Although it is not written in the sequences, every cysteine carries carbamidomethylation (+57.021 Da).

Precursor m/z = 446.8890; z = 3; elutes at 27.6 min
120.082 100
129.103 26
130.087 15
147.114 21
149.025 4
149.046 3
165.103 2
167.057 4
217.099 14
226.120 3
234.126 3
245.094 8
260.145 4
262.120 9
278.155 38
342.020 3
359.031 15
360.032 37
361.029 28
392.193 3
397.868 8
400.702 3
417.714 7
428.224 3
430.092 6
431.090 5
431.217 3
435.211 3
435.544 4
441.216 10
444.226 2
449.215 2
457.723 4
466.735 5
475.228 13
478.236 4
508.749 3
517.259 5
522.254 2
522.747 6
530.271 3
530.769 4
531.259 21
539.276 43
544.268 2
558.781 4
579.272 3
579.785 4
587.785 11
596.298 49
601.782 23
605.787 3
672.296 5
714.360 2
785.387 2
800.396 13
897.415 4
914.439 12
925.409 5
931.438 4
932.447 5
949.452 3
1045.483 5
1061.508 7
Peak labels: 147.114 y1 +K | 278.155 y2 +M | 478.236 y4 +AE | 417.714 y7(2+) +RAE | 949.452 y8 +D | 475.228 y8(2+) | 539.276 y9(2+) +K | 596.298 y10(2+) +N | 397.868 y10(3+) | 262.120 b2 +FN | 431.217 b7(2+) | 466.735 b8(2+) +A | 1061.508 b9 +E | 531.259 b9(2+) | 129.103 y1-H2O | 130.087 y1-NH3 | 260.145 y2-H2O | 931.438 y8-H2O | 530.271 y9-H2O(2+) | 587.785 y10-NH3(2+) | 245.094 b2-NH3 | 522.254 b9-H2O(2+) | 522.747 b9-NH3(2+) | 234.126 a2 | 441.216 p-NH3(3+) | 120.082 F immonium
Best candidate: FNKDRAEAEMK (very high, 99%)
Elemental formula: C56H91N17O19S; Error: +4.0 ppm; Backbone bonds with an ion: 8 of 10; From protein: Tektin-2 (TEKT2, Q9UIF3); Location: 224-234; Taxon: Homo sapiens; Stretches of unproven order: R5-E7

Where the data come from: In terms of species, the sample is from Homo sapiens. Digest: trypsin. Peptides were fragmented with HCD.